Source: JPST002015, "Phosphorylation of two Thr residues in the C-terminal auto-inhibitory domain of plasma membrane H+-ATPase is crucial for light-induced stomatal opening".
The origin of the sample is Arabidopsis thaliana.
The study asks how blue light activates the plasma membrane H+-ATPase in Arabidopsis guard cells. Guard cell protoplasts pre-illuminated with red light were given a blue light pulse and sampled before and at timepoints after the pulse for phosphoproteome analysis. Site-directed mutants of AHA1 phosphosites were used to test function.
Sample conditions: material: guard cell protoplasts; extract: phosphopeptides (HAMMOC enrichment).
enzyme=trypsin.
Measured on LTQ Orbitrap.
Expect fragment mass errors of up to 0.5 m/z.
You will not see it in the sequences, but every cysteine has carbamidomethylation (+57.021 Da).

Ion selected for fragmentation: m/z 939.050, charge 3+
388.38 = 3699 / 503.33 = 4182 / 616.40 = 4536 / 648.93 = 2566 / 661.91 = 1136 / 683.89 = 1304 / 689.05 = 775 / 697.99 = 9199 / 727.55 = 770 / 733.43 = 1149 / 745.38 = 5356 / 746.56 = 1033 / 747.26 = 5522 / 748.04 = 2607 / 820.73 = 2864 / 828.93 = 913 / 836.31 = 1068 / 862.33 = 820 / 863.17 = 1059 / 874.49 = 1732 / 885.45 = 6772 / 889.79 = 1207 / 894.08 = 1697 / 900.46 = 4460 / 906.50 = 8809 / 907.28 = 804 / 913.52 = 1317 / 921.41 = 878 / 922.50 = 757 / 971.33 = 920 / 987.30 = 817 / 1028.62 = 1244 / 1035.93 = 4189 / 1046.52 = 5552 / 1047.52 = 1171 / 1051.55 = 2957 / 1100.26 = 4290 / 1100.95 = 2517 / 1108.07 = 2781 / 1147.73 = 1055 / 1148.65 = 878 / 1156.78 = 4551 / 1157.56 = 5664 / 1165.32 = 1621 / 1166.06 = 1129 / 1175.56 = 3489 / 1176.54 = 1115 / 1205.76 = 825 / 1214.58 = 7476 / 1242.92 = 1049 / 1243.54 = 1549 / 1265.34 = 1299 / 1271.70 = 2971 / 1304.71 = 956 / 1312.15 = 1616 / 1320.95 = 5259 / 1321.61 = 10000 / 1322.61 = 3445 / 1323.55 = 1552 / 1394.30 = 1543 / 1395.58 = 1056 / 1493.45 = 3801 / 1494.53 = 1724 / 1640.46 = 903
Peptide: IPEPS(+79.97)VHS(+79.97)EEEVFEDGEEIDGGVR
Estimated confidence: 0.99
Share of listed intensity explained: 66%
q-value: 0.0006
Precursor neutral mass: 2814.128 Da
Order not fixed by the main ion series: I1-E10, D15-G16
Annotation:
388.38 → y4
503.33 → y5
616.40 → y6
745.38 → y7
874.49 → y8
1046.52 → y10
1175.56 → y11
661.91 → y12^2
1265.34 → b10
697.99 → b11^2
747.26 → b12^2
885.45 → b14^2
971.33 → b16^2
1035.93 → b17^2
1100.26 → b18^2
1156.78 → b19^2
1214.58 → b20^2
1242.92 → b21^2
1271.70 → b22^2
1320.95 → b23^2
727.55 → y7-H2O
913.52 → y9-H2O
648.93 → b11-H3PO4^2
689.05 → b11-H2O^2
1395.58 → b12-H3PO4
836.31 → b14-H3PO4^2
894.08 → b15-H3PO4^2
1051.55 → b18-H3PO4^2
1108.07 → b19-H3PO4^2
1205.76 → b20-H2O^2
1312.15 → b23-H2O^2
906.50 → p-H3PO4^3
746.56 → y7 isotope
1047.52 → y10 isotope
1176.54 → y11 isotope